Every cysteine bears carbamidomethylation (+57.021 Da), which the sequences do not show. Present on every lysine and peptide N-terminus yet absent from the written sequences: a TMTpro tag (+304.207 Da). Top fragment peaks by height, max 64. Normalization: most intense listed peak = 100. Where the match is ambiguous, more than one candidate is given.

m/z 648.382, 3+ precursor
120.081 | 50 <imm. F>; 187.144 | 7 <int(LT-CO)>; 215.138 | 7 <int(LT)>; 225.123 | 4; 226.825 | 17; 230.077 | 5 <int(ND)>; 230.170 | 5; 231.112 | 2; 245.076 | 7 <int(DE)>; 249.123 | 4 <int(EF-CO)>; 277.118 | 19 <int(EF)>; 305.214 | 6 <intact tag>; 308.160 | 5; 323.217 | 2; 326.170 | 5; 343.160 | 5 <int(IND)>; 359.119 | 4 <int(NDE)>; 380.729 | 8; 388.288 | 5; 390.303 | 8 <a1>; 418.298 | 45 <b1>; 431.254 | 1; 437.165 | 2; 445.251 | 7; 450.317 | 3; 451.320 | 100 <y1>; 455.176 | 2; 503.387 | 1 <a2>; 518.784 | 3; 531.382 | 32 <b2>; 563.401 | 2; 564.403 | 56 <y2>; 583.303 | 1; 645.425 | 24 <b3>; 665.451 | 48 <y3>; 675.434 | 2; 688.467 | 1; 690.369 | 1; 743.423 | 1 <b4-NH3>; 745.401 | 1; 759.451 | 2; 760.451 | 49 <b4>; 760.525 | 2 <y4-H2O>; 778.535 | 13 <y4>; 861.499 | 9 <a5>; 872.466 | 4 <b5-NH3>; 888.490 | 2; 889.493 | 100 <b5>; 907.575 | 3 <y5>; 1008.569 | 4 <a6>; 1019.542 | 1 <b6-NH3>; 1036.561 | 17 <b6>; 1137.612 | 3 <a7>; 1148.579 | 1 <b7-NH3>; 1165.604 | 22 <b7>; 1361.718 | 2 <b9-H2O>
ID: IINDEFELTLK (0.99)
PTMs: only the fixed ones
Molecular formula: C77[13C]14H149N15[15N]4O26
Bond coverage: 10 of 10
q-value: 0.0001
Organism: Bdellovibrio bacteriovorus
Observed mass: 1942.124 Da

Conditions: Organism(s): Bdellovibrio bacteriovorus HD100. Experimental condition: strain: HD100 and K-12 MG1655; material: cell pellet; genotype: wild type; medium: Ca/HEPES buffer. Enzymatic digestion was performed using trypsin. Source instrument: Orbitrap Fusion Lumos.